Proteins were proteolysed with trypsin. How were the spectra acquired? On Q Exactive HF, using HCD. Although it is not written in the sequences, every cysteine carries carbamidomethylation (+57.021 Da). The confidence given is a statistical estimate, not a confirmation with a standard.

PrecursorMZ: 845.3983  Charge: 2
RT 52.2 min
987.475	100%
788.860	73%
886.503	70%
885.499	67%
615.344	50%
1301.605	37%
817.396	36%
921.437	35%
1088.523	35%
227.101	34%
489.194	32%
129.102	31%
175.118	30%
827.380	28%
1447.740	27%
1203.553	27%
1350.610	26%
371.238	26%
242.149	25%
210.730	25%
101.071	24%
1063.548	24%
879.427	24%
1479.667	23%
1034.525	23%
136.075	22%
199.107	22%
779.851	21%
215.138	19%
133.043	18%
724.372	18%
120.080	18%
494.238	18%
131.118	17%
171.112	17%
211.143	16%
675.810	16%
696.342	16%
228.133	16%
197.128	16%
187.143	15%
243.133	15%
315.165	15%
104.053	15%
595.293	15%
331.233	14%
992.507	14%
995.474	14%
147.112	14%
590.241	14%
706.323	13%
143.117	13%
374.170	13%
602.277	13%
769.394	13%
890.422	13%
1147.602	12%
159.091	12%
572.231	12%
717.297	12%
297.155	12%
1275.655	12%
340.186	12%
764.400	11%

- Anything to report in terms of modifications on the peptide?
  No, there is none to report.

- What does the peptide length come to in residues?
  14 residues in total.

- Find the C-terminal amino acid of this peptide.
  Arginine, i.e. R.

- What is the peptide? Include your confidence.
  IPEFDTPGHTFSWR, firm, 99%

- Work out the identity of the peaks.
  987.475 [y8], 788.860 [y13^2], 1088.523 [y9], 489.194 [int PEFD], 175.118 [y1], 1203.553 [y10], 1350.610 [y11], 1479.667 [y12], 779.851 [y13-18^2], 120.080 [imm(F)], 494.238 [y8^2], 211.143 [b2], 675.810 [y11^2], 696.342 [y5], 595.293 [y4], 590.241 [int PEFDT], 374.170 [int PEF], 602.277 [b5], 890.422 [y7], 159.091 [imm(W)], 340.186 [b3]